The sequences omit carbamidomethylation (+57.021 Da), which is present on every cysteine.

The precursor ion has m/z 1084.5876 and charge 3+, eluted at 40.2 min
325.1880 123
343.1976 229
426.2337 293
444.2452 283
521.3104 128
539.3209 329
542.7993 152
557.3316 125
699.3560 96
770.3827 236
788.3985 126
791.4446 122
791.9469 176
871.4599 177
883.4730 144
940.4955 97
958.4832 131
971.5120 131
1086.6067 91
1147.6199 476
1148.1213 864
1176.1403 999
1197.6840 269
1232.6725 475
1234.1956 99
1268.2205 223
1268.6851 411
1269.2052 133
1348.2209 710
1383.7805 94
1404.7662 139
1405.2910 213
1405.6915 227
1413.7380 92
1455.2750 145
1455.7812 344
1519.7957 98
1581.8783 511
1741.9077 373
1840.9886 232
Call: TLQTICALGPGSLVVCPTSVLPNWAAELKR [0.90]
Modified residues: only the fixed ones
Elemental formula: C144H239N39O42S2
Calculated mass: 3250.7206 Da
Precursor mass error: +6.3 ppm
Explained intensity: 81%
Backbone bonds with an ion: 12 of 29
Stretches of unproven order: T1-Q3, C6-A7, P10-V14, P17-T18, S19-V20, P22-R30
Fragment assignments: 325.19 is b_3-H2O; 343.20 is b_3; 426.23 is b_4-H2O; 444.25 is b_4; 539.32 is b_5-H2O; 542.80 is y_9++; 557.33 is b_5; 699.36 is b_6-H2O; 770.38 is b_7-H2O; 788.40 is b_7; 791.44 is y_14++; 791.95 is y_14++ isotope; 871.46 is y_15++; 883.47 is b_8-H2O; 940.50 is b_9-H2O; 1147.62 is y_21++; 1148.12 is y_21++ isotope; 1176.14 is y_22++; 1197.68 is y_10; 1232.67 is y_23++; 1348.22 is y_25++; 1383.78 is y_12; 1404.77 is y_26++; 1455.28 is y_27++; 1455.78 is y_27++ isotope; 1581.88 is y_14; 1741.91 is y_15; 1840.99 is y_16

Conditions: The biological material was derived from Myxococcus xanthus DK 1622. The sample: strain: DK1622 background; material: cells. Enzyme: trypsin. How were the spectra acquired? On Orbitrap Exploris 480, using HCD.